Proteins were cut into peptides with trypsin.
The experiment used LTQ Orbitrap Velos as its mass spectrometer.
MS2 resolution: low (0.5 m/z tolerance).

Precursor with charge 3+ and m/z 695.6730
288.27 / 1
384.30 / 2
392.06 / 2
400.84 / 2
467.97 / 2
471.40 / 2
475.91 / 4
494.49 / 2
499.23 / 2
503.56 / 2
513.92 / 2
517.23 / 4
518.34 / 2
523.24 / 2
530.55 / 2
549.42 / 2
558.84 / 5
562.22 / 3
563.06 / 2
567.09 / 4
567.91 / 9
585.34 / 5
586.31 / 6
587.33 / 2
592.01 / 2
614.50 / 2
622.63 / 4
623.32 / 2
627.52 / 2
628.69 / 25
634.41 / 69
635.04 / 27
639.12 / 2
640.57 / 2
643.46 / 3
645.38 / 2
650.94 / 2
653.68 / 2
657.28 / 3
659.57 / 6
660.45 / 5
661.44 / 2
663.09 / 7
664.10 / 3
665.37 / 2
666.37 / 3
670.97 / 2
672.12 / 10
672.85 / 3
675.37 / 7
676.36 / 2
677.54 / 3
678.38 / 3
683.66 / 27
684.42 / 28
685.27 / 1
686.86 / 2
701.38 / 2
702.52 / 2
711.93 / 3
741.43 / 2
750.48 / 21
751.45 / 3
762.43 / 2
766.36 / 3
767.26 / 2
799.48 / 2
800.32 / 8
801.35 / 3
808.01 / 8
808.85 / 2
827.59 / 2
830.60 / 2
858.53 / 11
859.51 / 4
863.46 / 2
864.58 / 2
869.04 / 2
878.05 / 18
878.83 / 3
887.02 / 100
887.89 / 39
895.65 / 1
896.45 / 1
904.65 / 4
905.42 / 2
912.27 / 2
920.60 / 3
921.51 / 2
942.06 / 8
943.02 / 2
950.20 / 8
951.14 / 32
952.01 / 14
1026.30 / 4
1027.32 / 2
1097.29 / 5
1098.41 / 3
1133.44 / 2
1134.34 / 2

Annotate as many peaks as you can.
- 562.22: y4
- 663.09: y5
- 800.32: y6
- 1026.30: y8
- 1097.29: y9
- 750.48: y12^2
- 808.01: y13^2
- 858.53: y14^2
- 887.02: y15^2
- 951.14: y16^2
- 672.12: y17^3
- 586.31: b6
- 711.93: b13^2
- 762.43: b14^2
- 683.66: y11-H2O^2
- 878.05: y15-H2O^2
- 635.04: b12-NH3^2
- 634.41: y16^3 or b12-H2O^2
- 563.06: y4 13C
- 587.33: b6 13C
- 664.10: y5 13C
- 801.35: y6 13C
- 1027.32: y8 13C
- 1098.41: y9 13C

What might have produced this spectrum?
ALKGTDDMRAPEHTHYSR - fairly confident